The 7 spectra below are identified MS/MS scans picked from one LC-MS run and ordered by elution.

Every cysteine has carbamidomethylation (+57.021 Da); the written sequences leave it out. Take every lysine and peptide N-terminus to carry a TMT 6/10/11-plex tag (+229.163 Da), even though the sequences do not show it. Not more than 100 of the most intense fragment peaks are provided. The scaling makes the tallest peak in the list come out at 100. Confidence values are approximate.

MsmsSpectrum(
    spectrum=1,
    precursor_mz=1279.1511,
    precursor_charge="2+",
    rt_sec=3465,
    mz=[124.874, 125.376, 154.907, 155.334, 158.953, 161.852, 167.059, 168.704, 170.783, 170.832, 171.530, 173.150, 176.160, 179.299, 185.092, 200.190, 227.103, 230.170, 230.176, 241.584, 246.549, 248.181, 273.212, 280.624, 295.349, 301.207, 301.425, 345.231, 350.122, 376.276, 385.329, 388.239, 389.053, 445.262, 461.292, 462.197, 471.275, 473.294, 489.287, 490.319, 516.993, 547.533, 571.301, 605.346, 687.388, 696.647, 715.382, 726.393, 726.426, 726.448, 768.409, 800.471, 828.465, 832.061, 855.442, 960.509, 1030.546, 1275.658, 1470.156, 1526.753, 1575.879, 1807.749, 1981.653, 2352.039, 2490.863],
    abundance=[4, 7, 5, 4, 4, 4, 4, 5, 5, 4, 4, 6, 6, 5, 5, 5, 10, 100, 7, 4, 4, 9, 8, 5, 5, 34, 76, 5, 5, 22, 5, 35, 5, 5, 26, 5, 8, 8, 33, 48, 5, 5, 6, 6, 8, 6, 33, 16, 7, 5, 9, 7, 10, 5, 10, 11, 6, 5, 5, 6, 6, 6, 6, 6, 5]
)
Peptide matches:
1. ASTPEIMATTPDGTVSYDNK via the M+1 peak	99%
Formula: C104[13C]8H180N24[15N]2O39S; Intensity explained: 57%; Bonds covered: 11 of 19; Source protein: Protein furry homolog (Fry, E9Q8I9); Observed mass: 2556.288 Da (M+1 peak)
Explained peaks: [(227.103, "int. PE"), (230.170, "tag ion"), (273.212, "a1"), (301.207, "b1"), (376.276, "y1"), (388.239, "b2"), (461.292, "a3"), (471.275, "b3-H2O"), (473.294, "y2-NH3"), (489.287, "b3"), (490.319, "y2"), (605.346, "y3"), (687.388, "a5"), (715.382, "b5"), (768.409, "y4"), (800.471, "a6"), (828.465, "b6"), (855.442, "y5"), (1030.546, "b8"), (1526.753, "y12")]

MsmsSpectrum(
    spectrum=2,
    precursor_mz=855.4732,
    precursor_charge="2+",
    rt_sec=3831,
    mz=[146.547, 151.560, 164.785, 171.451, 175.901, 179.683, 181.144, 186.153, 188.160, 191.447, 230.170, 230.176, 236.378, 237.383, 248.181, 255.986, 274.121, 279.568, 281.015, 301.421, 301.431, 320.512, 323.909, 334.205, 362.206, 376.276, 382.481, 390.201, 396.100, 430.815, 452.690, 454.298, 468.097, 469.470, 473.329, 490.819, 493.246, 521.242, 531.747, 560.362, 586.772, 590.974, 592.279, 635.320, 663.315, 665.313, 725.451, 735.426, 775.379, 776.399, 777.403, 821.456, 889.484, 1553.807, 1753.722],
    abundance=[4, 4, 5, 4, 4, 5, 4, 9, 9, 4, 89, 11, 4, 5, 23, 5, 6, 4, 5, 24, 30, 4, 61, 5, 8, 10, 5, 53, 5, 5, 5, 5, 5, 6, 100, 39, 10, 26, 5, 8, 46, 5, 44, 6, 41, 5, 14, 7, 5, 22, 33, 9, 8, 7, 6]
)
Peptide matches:
1. CMAALLSSSSPK	99%
Formula: C67[13C]8H130N16[15N]2O22S2; Intensity explained: 50%; Bonds covered: 9 of 11; Source protein: TNF receptor-associated factor 3 (Traf3, Q60803); Observed mass: 1708.932 Da
Explained peaks: [(230.170, "tag ion"), (274.121, "int. MAA"), (362.206, "a1"), (376.276, "y1"), (390.201, "b1"), (473.329, "y2"), (493.246, "a2"), (521.242, "b2"), (560.362, "y3"), (592.279, "b3"), (635.320, "a4"), (663.315, "b4"), (776.399, "b5"), (821.456, "y6"), (889.484, "b6")]

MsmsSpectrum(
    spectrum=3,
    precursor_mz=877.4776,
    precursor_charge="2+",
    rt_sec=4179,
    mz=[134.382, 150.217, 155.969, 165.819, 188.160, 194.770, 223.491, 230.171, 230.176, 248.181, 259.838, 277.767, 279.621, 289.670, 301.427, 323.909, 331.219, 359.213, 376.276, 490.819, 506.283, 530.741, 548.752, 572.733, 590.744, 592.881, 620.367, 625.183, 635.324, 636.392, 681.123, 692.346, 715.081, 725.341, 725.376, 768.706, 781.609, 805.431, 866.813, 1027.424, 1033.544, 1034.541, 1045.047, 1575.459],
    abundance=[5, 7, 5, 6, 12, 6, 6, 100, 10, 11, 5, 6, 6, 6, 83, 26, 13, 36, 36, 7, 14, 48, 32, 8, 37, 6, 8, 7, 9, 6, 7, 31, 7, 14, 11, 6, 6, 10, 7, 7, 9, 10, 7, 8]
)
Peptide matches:
1. EFEGILDTGADK via the M+1 peak	99%
Formula: C72[13C]8H127N15[15N]2O26; Intensity explained: 38%; Bonds covered: 7 of 11; Source protein: human endogenous retrovirus K endopeptidase (gag, Q61213); Observed mass: 1752.941 Da (M+1 peak)
Explained peaks: [(230.171, "tag ion"), (331.219, "a1"), (359.213, "b1"), (376.276, "y1"), (506.283, "b2"), (635.324, "b3"), (692.346, "b4"), (805.431, "b5"), (1033.544, "b7"), (1034.541, "b7 13C")]

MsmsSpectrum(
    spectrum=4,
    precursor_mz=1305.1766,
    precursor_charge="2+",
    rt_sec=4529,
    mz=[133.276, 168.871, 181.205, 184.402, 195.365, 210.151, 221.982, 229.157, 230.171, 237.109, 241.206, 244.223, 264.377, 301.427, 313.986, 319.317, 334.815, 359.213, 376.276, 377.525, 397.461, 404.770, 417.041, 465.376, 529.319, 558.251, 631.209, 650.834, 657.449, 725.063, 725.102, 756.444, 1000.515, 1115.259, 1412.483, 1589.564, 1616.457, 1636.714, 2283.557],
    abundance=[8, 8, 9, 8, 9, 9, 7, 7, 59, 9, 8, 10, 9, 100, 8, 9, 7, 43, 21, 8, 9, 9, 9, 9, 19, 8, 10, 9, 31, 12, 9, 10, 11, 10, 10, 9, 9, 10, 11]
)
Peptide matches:
1. EIGINEDQFQEACTSPLAK via the M+1 peak	90%
Formula: C107[13C]8H184N26[15N]2O38S; Intensity explained: 34%; Bonds covered: 6 of 18; Source protein: Cilia- and flagella-associated protein 36 (Cfap36, Q8C6E0); Observed mass: 2608.339 Da (M+1 peak)
Explained peaks: [(230.171, "tag ion"), (359.213, "b1"), (376.276, "y1"), (529.319, "b3"), (657.449, "y4"), (756.444, "b5"), (1000.515, "b7")]

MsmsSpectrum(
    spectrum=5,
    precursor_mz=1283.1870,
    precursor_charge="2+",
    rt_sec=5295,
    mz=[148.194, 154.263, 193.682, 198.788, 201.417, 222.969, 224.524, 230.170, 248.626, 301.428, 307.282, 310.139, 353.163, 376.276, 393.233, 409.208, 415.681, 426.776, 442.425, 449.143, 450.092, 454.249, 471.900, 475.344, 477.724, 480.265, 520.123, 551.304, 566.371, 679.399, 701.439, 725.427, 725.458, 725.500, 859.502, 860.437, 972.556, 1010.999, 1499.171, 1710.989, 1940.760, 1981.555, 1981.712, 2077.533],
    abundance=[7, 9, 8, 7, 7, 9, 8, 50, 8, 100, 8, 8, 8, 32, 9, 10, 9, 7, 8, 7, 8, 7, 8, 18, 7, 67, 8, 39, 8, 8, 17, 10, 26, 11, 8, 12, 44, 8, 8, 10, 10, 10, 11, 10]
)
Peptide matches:
1. YSAPPDVYLDEIPSSPEVK via the M+1 peak	90%
Formula: C112[13C]8H184N22[15N]2O37; Intensity explained: 44%; Bonds covered: 8 of 18; Source protein: Serine/threonine-protein kinase WNK2 (Wnk2, Q3UH66); Observed mass: 2564.359 Da (M+1 peak)
Explained peaks: [(230.170, "tag ion"), (310.139, "int. PPD"), (376.276, "y1"), (393.233, "b1"), (409.208, "int. PPDV"), (475.344, "y2"), (480.265, "b2"), (551.304, "b3"), (701.439, "y4"), (860.437, "b6"), (972.556, "y7")]

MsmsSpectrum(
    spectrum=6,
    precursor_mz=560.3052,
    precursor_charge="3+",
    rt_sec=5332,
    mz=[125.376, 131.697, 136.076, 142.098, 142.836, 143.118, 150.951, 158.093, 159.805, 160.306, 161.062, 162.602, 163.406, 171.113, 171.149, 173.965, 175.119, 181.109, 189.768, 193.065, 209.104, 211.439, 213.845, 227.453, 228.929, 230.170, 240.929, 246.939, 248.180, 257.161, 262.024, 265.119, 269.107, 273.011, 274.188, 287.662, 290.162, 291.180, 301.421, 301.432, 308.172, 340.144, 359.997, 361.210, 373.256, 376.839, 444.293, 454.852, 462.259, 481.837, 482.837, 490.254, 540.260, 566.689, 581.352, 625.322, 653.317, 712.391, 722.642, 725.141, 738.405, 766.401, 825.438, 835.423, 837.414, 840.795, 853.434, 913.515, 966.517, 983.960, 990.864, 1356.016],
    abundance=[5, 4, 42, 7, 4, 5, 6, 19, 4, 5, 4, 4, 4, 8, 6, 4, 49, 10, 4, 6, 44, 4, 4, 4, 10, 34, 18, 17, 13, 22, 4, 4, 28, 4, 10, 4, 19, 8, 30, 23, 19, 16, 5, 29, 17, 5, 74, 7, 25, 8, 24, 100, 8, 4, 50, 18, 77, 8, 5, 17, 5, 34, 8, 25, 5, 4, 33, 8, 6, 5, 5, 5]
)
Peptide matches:
1. MEYLSLMHAVVR via the M+1 peak	99%
Formula: C72[13C]4H125N18[15N]O19S2; Intensity explained: 71%; Bonds covered: 11 of 11; Source protein: NCK-interacting protein with SH3 domain (Nckipsd, Q9ESJ4); Observed mass: 1677.894 Da (M+1 peak)
Explained peaks: [(136.076, "imm Y"), (143.118, "int. AV-CO"), (158.093, "y1-NH3"), (171.113, "int. AV"), (175.119, "y1"), (181.109, "int. HA-CO"), (209.104, "int. HA"), (230.170, "tag ion"), (257.161, "y2-NH3"), (269.107, "int. MH"), (274.188, "y2"), (291.180, "y5++"), (308.172, "int. HAV"), (340.144, "int. MHA"), (361.210, "b1"), (373.256, "y3"), (444.293, "y4"), (462.259, "a2"), (490.254, "b2"), (581.352, "y5"), (625.322, "a3"), (653.317, "b3"), (712.391, "y6"), (738.405, "a4"), (766.401, "b4"), (825.438, "a5"), (835.423, "b5-H2O"), (853.434, "b5"), (966.517, "b6")]

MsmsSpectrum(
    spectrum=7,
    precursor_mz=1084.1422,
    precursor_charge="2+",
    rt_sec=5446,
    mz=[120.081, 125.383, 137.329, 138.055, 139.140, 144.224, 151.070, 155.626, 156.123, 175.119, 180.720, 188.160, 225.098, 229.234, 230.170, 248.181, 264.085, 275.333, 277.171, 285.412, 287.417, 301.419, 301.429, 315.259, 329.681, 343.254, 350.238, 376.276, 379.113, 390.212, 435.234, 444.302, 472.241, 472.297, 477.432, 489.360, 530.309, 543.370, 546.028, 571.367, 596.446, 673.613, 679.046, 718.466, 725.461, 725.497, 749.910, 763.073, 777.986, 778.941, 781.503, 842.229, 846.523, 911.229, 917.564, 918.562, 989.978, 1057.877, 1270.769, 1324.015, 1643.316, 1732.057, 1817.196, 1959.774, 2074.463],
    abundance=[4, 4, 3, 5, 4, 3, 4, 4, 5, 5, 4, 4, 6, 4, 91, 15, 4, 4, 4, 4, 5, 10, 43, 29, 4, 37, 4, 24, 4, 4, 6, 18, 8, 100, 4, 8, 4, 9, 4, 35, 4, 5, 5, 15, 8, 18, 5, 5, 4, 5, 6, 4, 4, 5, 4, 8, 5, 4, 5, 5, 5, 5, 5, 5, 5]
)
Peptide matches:
1. IEVPLHSLMAQTQLK via the M+1 peak	99%
Formula: C92[13C]8H170N22[15N]2O26S; Intensity explained: 58%; Bonds covered: 10 of 14; Source protein: Heat shock protein 105 kDa (Hsph1, Q61699); Observed mass: 2166.270 Da (M+1 peak)
Explained peaks: [(225.098, "int. HS"), (230.170, "tag ion"), (315.259, "a1"), (343.254, "b1"), (376.276, "y1"), (435.234, "int. PLHS"), (444.302, "a2"), (472.297, "b2"), (489.360, "y2"), (543.370, "a3"), (571.367, "b3"), (718.466, "y4"), (781.503, "b5"), (846.523, "y5"), (917.564, "y6"), (918.562, "b6")]

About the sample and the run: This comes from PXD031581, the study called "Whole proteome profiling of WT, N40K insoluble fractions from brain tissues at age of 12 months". Material from Mus musculus was analysed. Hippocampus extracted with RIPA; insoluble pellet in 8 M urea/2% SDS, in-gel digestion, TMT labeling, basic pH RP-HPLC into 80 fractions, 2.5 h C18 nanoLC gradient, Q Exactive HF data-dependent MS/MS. Sample details: run type: fraction series; material: hippocampus; time: 12 months of age; extract: RIPA-insoluble fraction (8 M urea, 2% SDS); tmt mix: wild type and N40K transgenic; fraction: 34. Protease for the digest: trypsin. Data were collected with HCD fragmentation on Q Exactive HF.